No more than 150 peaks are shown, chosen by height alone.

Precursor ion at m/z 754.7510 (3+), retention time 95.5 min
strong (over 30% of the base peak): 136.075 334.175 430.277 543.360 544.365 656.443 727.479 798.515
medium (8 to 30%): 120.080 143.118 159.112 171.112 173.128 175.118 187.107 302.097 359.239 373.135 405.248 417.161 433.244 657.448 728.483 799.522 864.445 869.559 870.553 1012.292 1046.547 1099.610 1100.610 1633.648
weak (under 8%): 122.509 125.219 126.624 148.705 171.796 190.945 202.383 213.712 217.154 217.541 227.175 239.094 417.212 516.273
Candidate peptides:
1. VAYVTQTTLSVDDAAAIIAALR - 99%
Formula: C100H168N26O33
Error: +2.0 ppm
Explained intensity: 86%
Backbone bonds with an ion: 13 of 21
Source protein: 4-hydroxy-3-methylbut-2-enyl diphosphate reductase (ispH, A0A2K8U3C3)
Residues: 161-182
Organism: Candidatus Thiodictyon
Neutral mass: 2261.231 Da
Order not fixed by the main ion series: V1-A2, T5-T8, L9-V11, A20-L21
Ions assigned:
656.443  y6
543.360  y5
727.479  y7
798.515  y8
430.277  y4
544.365  y5 isotope
136.075  imm. Y
334.175  b3
359.239  y3
1099.610  y11
175.118  y1
657.448  y6 isotope
417.161  internal SVDD
1100.610  y11 isotope
799.522  y8 isotope
143.118  a2
159.112  internal SV-CO
187.107  internal SV
869.559  y9
728.483  y7 isotope
302.097  internal DDA
433.244  b4
864.445  b8
405.248  a4
171.112  b2
373.135  internal DDAA
227.175  internal II

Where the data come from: Sample organism: Candidatus Thiodictyon syntrophicum str. Cad16. Conditions of this sample: strain: Cad16T; genome: GCA_002813775.1; material: cells from in situ dialysis bag culture; medium: autotrophic Pfennig's medium II; setting: Lake Cadagno chemocline, in situ. Proteins were cut into peptides with trypsin. Instrument and fragmentation method: Q Exactive, HCD.